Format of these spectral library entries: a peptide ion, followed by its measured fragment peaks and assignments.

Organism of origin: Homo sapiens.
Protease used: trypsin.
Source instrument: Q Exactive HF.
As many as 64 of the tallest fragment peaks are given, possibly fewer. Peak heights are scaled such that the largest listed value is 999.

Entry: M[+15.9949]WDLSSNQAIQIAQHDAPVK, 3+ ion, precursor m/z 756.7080
110.071 -> I=294 "immonium H"; 120.081 -> I=551; 129.102 -> I=760 "y1-H2O"
130.065 -> I=405; 130.086 -> I=277 "y1-NH3"; 136.076 -> I=426
141.102 -> I=239; 147.113 -> I=664 "y1"; 169.098 -> I=265
173.092 -> I=185; 173.129 -> I=184; 175.054 -> I=193
175.119 -> I=385; 187.110 -> I=198; 197.128 -> I=254
199.181 -> I=485; 201.123 -> I=432; 213.087 -> I=490
215.103 -> I=174; 227.176 -> I=346; 242.131 -> I=330
242.153 -> I=215; 284.125 -> I=395 "int. DAP"; 306.127 -> I=999 "a2"
312.159 -> I=196; 334.122 -> I=618 "b2"; 343.235 -> I=427 "y3"
355.199 -> I=179; 383.198 -> I=178; 414.272 -> I=398 "y4"
449.148 -> I=720 "b3"; 473.248 -> I=709; 523.225 -> I=191
529.302 -> I=209 "y5"; 533.309 -> I=200; 586.339 -> I=258
599.834 -> I=257; 600.338 -> I=261; 666.359 -> I=365 "y6"
687.380 -> I=916; 722.364 -> I=256; 747.850 -> I=207
748.356 -> I=213; 777.391 -> I=181 "y7-NH3"; 786.451 -> I=882
794.419 -> I=271 "y7"; 813.931 -> I=213; 818.442 -> I=211
865.454 -> I=975 "y8"; 877.455 -> I=174; 899.542 -> I=372
978.548 -> I=632 "y9"; 1003.524 -> I=486; 1013.577 -> I=488
1089.573 -> I=535 "y10-NH3"; 1106.595 -> I=875 "y10"; 1114.614 -> I=532
1132.567 -> I=514; 1185.663 -> I=299; 1198.658 -> I=309
1219.684 -> I=520 "y11"; 1286.711 -> I=371; 1290.725 -> I=392 "y12"
1346.663 -> I=257
Probability correct: 0.99

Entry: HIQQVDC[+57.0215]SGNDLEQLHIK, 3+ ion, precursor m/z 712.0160
110.071 -> I=999 "immonium H"; 120.081 -> I=215; 129.102 -> I=754 "y1-H2O"
130.086 -> I=203 "y1-NH3"; 133.043 -> I=290 "immonium C(cam)"; 136.076 -> I=294
147.113 -> I=405 "y1"; 175.119 -> I=491; 185.165 -> I=118
197.128 -> I=125; 201.087 -> I=146; 201.124 -> I=204
215.139 -> I=395; 223.156 -> I=490 "a2"; 237.134 -> I=148
243.134 -> I=207; 251.151 -> I=503 "b2"; 259.104 -> I=137 "int. SGN"
260.196 -> I=184 "y2"; 281.161 -> I=132; 344.196 -> I=136
361.197 -> I=215 "b3-H2O"; 379.207 -> I=162 "b3"; 397.258 -> I=324 "y3"
423.271 -> I=138; 451.267 -> I=236; 507.267 -> I=525 "b4"
508.261 -> I=163; 510.339 -> I=162 "y4"; 550.336 -> I=218
556.299 -> I=265; 606.338 -> I=372 "b5"; 621.346 -> I=146
638.408 -> I=145 "y5"; 646.356 -> I=204; 662.849 -> I=146
691.375 -> I=122; 694.330 -> I=218; 695.322 -> I=165
703.355 -> I=168 "b6-H2O"; 703.870 -> I=156; 708.343 -> I=284
721.366 -> I=479 "b6"; 762.376 -> I=392; 767.444 -> I=363 "y6"
790.385 -> I=133; 866.437 -> I=153; 868.370 -> I=341
875.460 -> I=747; 880.539 -> I=218 "y7"; 881.355 -> I=125
906.464 -> I=139; 939.420 -> I=174; 947.977 -> I=141
974.528 -> I=610; 981.462 -> I=393; 995.559 -> I=206 "y8"
996.419 -> I=272; 1053.454 -> I=778; 1110.518 -> I=222
1111.564 -> I=207; 1166.611 -> I=174 "y10"; 1181.549 -> I=179
1254.521 -> I=186 "b11"
Probability correct: 0.99